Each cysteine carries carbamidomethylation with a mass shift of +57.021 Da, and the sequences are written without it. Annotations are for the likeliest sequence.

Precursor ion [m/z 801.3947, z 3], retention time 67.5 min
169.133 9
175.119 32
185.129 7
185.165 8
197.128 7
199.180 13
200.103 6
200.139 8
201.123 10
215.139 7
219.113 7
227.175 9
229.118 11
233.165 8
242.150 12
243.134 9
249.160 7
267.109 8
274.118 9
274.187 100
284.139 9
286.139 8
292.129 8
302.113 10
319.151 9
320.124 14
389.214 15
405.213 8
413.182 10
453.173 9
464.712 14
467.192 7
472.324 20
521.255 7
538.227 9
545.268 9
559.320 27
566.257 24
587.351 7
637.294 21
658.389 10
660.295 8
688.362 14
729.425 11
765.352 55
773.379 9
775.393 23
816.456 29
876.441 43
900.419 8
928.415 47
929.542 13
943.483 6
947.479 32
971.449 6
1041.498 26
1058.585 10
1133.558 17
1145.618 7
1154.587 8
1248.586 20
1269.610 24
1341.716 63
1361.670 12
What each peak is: 175.119 [y1] | 274.187 [y2] | 389.214 [y3] | 559.320 [y5] | 688.362 [y6] | 775.393 [y7] | 876.441 [y8] | 947.479 [y9] | 1133.558 [y10] | 1248.586 [y11] | 1361.670 [y12] | 267.109 [b2] | 453.173 [b4] | 566.257 [b5] | 637.294 [b6] | 319.151 [b6(2+)] | 765.352 [b7] | 928.415 [b8] | 464.712 [b8(2+)] | 1041.498 [b9] | 521.255 [b9(2+)] | 1154.587 [b10] | 1269.610 [b11] | 900.419 [a8] | 185.129 [int. AL] | 199.180 [int. II-CO] | 200.103 [int. AQ] | 201.123 [int. ID-CO] | 227.175 [int. II] | 229.118 [int. ID] | 274.118 [int. DW-CO] | 286.139 [int. GLD] | 292.129 [int. QY] | 302.113 [int. DW] | 405.213 [int. QYI]
Possible sequences: {"HEDALAQYIIDWATSEGLDVR": 0.99}
Modifications: none
Chemical formula: C106H160N28O36
Bond coverage: 17 of 20
Source protein: Cytosol non-specific dipeptidase (VSAL_I0973, B6EIE7)
Organism: Aliivibrio salmonicida
Precursor neutral mass: 2401.162 Da
Order not shown by the fragments: H1-E2, D3-A4, G17-L18

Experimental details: The sample was obtained from Aliivibrio salmonicida LFI1238. Experimental condition: strain: LFI1238; medium: minimal medium with 1% beta-chitin as sole carbon source; time: mid-exponential phase. Peptides were generated by digestion with trypsin. The spectra come from Q Exactive, and fragmentation was by HCD.